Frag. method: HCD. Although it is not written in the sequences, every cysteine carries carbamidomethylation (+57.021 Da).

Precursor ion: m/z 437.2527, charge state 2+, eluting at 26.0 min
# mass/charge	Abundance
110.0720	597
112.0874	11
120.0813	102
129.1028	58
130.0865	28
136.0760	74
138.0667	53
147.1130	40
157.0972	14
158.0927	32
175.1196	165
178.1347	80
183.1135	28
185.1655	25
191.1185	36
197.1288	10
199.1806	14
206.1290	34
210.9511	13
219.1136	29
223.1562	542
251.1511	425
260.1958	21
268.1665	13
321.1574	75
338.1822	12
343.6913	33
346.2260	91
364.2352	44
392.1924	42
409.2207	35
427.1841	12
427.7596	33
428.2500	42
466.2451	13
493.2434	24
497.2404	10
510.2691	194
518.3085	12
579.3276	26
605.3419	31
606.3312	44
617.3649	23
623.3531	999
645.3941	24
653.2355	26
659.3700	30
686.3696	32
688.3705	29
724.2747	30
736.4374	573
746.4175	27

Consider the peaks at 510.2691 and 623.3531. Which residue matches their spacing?
Spacing 113.0840 -> leucine or isoleucine (L/I), residue mass 113.0841.

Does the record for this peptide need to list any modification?
None to report.

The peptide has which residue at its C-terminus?
That is arginine (R).

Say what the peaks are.
mz,ion
175.12,y1
338.18,y2
409.22,y3
510.27,y4
623.35,y5
736.44,y6
251.15,b2
364.24,b3
158.09,y1-NH3
321.16,y2-NH3
392.19,y3-NH3
493.24,y4-NH3
605.34,y5-H2O
606.33,y5-NH3
346.23,b3-H2O
518.31,b5-H2O
223.16,a2
428.25,precursor-H2O^2
110.07,immonium H
112.09,immonium R-NH3
136.08,immonium Y

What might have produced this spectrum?
HLITAYR - 99%